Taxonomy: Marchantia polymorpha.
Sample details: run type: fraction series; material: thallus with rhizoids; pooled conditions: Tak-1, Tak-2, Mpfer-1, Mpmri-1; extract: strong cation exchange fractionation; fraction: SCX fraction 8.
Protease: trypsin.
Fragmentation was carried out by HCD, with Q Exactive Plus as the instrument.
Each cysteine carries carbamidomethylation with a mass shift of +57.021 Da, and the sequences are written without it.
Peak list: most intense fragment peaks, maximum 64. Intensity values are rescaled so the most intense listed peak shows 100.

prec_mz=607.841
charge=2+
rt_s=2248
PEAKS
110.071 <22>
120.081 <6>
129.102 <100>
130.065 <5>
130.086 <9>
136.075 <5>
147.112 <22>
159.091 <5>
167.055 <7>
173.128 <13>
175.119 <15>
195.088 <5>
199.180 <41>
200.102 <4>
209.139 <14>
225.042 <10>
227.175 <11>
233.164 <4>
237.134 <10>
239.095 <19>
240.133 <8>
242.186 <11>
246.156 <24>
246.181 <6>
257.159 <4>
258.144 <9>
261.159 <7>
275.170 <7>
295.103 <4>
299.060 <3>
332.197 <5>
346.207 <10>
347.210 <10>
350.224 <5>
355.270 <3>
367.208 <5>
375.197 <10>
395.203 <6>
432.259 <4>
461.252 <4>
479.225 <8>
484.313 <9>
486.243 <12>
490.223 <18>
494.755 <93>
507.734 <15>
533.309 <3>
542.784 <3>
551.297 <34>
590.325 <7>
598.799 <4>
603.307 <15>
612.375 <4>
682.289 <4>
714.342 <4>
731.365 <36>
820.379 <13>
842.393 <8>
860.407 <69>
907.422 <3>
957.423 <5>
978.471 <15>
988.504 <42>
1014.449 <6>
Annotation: 175.119 (y1 +R), 246.156 (y2 +A), 375.197 (y3 +E), 490.223 (y4 +D), 603.307 (y5 +L), 731.365 (y6 +Q), 860.407 (y7 +E), 988.504 (y8 +K), 494.755 (y8++), 551.297 (y9++ +L), 227.175 (b2 +LL), 355.270 (b3 +K), 484.313 (b4 +E), 612.375 (b5 +Q), 714.342 (y6-NH3), 842.393 (y7-H2O), 486.243 (y8-NH3++), 542.784 (y9-NH3++), 199.180 (a2), 240.133 (internal KE-H2O), 242.186 (internal LK), 258.144 (internal KE)
Call: LLKEQLDEAR, 0.99
Chemical formula: C52H91N15O18
Monoisotopic mass: 1213.6667 Da
Matched intensity: 53%
Backbone bonds with an ion: 9 of 9
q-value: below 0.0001
Precursor neutral mass: 1213.667 Da
Residues the ladder does not order: none